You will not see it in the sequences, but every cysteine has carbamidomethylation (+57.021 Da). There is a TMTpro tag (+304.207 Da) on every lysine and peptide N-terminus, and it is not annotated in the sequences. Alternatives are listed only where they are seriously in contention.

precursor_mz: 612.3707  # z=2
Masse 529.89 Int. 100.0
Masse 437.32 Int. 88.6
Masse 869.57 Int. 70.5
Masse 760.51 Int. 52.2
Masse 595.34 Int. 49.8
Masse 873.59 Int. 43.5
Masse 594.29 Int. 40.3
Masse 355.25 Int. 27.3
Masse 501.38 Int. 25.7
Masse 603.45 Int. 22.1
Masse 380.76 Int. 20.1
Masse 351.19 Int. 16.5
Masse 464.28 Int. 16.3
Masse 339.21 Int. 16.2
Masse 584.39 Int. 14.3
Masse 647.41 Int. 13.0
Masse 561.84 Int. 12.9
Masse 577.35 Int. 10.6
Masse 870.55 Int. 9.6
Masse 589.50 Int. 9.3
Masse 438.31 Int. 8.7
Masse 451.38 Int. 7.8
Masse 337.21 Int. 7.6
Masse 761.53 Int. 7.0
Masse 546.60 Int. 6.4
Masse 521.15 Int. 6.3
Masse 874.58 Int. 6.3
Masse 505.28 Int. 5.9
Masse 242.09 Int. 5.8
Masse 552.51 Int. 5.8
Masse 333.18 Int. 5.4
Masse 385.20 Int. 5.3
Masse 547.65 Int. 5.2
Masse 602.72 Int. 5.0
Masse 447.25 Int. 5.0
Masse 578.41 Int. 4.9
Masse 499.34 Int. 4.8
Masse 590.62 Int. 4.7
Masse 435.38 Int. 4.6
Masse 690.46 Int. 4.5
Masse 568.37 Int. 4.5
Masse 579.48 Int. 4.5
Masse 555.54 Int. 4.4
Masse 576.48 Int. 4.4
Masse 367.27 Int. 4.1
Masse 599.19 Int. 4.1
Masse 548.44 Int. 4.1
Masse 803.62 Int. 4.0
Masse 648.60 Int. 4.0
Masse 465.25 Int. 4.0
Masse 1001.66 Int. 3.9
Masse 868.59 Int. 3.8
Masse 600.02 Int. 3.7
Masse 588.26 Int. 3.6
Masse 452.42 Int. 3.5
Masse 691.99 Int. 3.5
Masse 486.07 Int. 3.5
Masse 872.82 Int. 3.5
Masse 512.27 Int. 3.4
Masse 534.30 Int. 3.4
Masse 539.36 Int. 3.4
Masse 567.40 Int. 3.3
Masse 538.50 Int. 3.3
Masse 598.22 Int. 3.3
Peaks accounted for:
351.19 y3
464.28 y4
577.35 y5
690.46 y6
534.30 b3
647.41 b4
760.51 b5
873.59 b6
1001.66 b7
333.18 y3-H2O
447.25 y4-NH3
435.38 a2
603.45 precursor-H2O++
465.25 y4 isotope
578.41 y5 isotope
648.60 b4 isotope
874.58 b6 isotope
Proposed peptides:
- TGALLLQGF: near certain
Calculated mass: 1222.7246 Da
Mass error: +1.8 ppm
Share of listed intensity explained: 25%
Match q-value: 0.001
Measured neutral mass: 1222.727 Da
Termini: one end was not made by the enzyme

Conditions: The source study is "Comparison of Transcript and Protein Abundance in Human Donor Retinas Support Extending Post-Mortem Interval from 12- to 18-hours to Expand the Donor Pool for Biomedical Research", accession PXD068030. Species of origin: Homo sapiens. The sample: material: retina (macular punch inferior to fovea); mixed in multiplex: post-mortem interval 12 h and 18 h, 7 donors; fraction: high pH fraction 29% acetonitrile. The enzyme used for digestion was trypsin. For these measurements the instrument was Orbitrap Eclipse and fragmentation was done by CID. The fragment scans are low resolution (about ±0.5 m/z).